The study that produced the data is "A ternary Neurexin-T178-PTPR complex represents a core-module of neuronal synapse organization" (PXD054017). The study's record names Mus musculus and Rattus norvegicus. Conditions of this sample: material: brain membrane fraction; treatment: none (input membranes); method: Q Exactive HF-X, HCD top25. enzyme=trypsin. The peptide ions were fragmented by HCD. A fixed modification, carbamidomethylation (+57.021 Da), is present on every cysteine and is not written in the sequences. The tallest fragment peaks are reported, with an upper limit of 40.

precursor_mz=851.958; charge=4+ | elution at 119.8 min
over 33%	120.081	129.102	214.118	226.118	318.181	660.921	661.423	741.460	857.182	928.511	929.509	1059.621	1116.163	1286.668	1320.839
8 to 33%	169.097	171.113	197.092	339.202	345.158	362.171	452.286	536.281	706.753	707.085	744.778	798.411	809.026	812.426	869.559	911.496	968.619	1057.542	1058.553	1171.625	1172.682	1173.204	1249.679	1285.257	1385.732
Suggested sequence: VNMSEDCPQILPSTHIYVPVGVVKPITLAAR
Certainty: highly likely
Formula: C152H250N40O44S2
Theoretical neutral mass: 3403.7996 Da
Matched intensity: 55%
Residues whose order the peaks leave open: V1-N2, S4-C7, P8-I10, P12-V18, P19-V22, P25-R31
Ions assigned: 197.092 b2-NH3 | 214.118 b2 | 226.118 internal PQ | 339.202 internal PQI | 345.158 b3 | 452.286 internal PQIL | 536.281 internal PSTHI | 660.921 y13++ | 661.423 y13++ iso1 | 706.753 y20+++ | 707.085 y20+++ iso1 | 741.460 y7 | 857.182 y24+++ | 869.559 y8 | 968.619 y9 | 1059.621 y20++ | 1116.163 y21++ | 1285.257 y24++ | 1320.839 y13